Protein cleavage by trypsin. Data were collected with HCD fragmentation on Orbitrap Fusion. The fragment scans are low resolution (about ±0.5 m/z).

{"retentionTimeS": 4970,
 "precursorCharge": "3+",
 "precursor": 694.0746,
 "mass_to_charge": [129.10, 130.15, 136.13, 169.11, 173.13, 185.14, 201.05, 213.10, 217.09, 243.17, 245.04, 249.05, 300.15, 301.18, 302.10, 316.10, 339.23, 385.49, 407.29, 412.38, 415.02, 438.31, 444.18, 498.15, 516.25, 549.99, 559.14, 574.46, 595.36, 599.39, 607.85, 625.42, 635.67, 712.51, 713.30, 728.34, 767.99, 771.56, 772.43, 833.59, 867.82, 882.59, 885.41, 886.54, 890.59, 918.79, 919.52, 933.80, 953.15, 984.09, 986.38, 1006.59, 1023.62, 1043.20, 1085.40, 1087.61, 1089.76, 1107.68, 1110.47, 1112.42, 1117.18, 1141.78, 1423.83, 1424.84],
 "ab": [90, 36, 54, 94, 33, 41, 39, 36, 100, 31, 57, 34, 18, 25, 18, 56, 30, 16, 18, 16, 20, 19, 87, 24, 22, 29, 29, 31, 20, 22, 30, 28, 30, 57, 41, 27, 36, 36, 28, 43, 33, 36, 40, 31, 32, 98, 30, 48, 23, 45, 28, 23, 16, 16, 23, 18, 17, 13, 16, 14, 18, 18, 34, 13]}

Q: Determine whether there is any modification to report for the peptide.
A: Negative.

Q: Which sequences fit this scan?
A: IMAVLEPLKVTITNLPAEK
Confidence: almost certain
Alternatives: none found

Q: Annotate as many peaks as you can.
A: 129.10 [y1-H2O], 217.09 [a2], 245.04 [b2], 316.10 [b3], 444.18 [y4], 498.15 [b9++], 607.85 [y11++], 712.51 [y13++], 833.59 [y15++], 867.82 [b16++], 885.41 [y8], 918.79 [y17++], 984.09 [y18++], 986.38 [y9], 1423.83 [y13], 1424.84 [y13 iso1]

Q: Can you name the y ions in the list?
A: y4, y8, y9, y11, y13, y15, y17 and y18.

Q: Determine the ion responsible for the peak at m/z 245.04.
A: The annotation at m/z 245.04 is b2, which stands for the first 2 residues (IM), charge 1+.